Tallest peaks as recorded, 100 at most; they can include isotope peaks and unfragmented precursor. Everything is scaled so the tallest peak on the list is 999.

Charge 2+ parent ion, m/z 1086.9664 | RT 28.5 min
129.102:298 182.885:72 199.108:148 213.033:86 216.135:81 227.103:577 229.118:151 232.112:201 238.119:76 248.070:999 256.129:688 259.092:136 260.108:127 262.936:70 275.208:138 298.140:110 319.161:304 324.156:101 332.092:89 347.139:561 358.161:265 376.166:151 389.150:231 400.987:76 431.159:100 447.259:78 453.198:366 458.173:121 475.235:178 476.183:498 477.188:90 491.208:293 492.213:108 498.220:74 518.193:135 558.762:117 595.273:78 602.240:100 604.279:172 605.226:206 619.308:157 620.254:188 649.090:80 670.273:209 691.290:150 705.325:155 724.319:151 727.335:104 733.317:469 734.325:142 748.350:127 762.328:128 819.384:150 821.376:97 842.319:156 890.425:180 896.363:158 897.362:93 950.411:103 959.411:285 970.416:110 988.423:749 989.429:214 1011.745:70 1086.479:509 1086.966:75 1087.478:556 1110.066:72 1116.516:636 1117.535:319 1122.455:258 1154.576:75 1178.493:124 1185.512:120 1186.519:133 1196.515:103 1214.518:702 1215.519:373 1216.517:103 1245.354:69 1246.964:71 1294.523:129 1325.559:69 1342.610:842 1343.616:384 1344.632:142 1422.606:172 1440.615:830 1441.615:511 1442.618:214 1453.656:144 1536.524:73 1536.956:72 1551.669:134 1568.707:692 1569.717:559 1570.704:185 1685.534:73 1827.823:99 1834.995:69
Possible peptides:
1. KSC[+57.0215]VEEPEPEPEAAEGDGDK - 99%
Mods: carbamidomethylation on C3 | Elemental formula: C88H137N23O39S | Mass error: +0.8 ppm | Source protein: Hepatoma-derived growth factor (HDGF, P51858) | Protein positions: 106-125 | Taxon: Homo sapiens | Order not fixed by the main ion series: K1-S2, P7-E8, P9-E10, P11-E12, G16-D17, G18-K20
Peak identities: y1-H2O (129.102), b2-NH3 (199.108), b2 (216.135), internal PEA (298.140), y3 (319.161), internal PEP (324.156), internal SC[+57.0215]V (347.139), internal VEE (358.161), b3 (376.166), internal C[+57.0215]VE (389.150), internal EPEP (453.198), b4 (475.235), internal SC[+57.0215]VE (476.183), internal SC[+57.0215]VE isotope (477.188), y5 (491.208), y5 isotope (492.213), internal PEAAE (498.220), internal C[+57.0215]VEE (518.193), internal PEPEAA (595.273), y6-H2O (602.240), b5 (604.279), y6 (620.254), y7 (691.290), a6 (705.325), b6 (733.317), b6 isotope (734.325), y8 (762.328), b8 (959.411), y10-H2O (970.416), y10 (988.423), y10 isotope (989.429), p++ (1086.966), b10 (1185.512), b10 isotope (1186.519), y12-H2O (1196.515), y12 (1214.518), y12 isotope (1215.519), y12 2nd isotope (1216.517), y13-H2O (1325.559), y14-H2O (1422.606), y14 (1440.615), y14 isotope (1441.615), y14 2nd isotope (1442.618)

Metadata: Sample source (organism): Homo sapiens. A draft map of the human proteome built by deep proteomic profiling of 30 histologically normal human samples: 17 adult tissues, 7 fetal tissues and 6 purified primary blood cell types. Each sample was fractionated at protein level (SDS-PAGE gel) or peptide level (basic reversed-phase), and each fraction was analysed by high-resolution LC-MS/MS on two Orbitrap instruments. Sample conditions: clinical group: histologically normal; time: adult; material: pancreas; extract: basic reversed-phase peptide fractionation; method: basic reversed-phase fractionation, LTQ Orbitrap Elite; fraction: 08. The protease here was trypsin. Frag. method: HCD.